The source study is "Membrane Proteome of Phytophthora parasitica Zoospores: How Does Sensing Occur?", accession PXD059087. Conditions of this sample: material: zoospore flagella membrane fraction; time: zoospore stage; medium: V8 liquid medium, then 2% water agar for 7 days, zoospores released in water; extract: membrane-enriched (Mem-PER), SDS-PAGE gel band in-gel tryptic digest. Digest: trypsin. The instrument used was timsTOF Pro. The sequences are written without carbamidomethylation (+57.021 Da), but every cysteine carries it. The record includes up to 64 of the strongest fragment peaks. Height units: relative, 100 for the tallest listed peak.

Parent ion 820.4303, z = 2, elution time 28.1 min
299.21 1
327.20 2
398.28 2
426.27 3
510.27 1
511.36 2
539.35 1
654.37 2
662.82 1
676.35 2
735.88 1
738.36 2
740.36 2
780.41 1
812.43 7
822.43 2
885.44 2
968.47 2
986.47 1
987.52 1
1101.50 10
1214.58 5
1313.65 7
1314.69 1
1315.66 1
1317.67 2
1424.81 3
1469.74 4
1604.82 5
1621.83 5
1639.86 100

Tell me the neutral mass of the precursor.
That works out to 1638.846 Da: (m/z − 1.00728) × 2.

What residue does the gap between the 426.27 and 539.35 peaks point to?
The two peaks differ by 113.08; this matches leucine or isoleucine (L/I), residue mass 113.08.

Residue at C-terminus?
Lysine, symbol K.

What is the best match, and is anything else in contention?
GLGVVIDTFNNPEHK
Match confidence: secure

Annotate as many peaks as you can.
299.21	a4
327.20	b4
398.28	a5
426.27	b5
510.27	y4
511.36	a6
539.35	b6
738.36	y6
885.44	y7
968.47	y8-H2O
986.47	y8
1101.50	y9
1214.58	y10
1313.65	y11
1469.74	y13
1639.86	precursor

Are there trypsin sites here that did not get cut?
The peptide contains none.

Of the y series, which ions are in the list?
y4, y6, y7, y8, y9, y10, y11 and y13.